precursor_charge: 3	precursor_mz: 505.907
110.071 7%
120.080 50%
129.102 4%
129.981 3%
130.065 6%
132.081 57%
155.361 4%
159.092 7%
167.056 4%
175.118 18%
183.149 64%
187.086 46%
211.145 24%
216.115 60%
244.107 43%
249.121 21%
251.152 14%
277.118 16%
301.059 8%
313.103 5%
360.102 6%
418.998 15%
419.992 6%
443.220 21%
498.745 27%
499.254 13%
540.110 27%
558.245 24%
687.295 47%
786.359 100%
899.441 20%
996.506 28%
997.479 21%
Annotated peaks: 175.118 y1 +R, 443.220 y3 +MH, 558.245 y4 +D, 687.295 y5 +E, 786.359 y6 +V, 899.441 y7 +I, 996.506 y8 +P, 498.745 y8^2, 244.107 b2 +GW, 216.115 a2, 183.149 int(PI-28), 211.145 int(PI), 249.121 int(FE-28), 277.118 int(FE), 110.071 imm(H), 120.080 imm(F), 159.092 imm(W)
Peptide: GWFEPIVEDMHR 99%
Elemental formula: C69H98N18O19S; Calculated mass: 1514.6976 Da; Share of listed intensity explained: 71%; Bond coverage: 8 of 11; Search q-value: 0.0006

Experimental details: Organism(s): Mus musculus. Recorded for this sample: material: plasma-derived exosomes; treatment: untreated. The digesting enzyme was trypsin. Mass spectrometer: Q Exactive.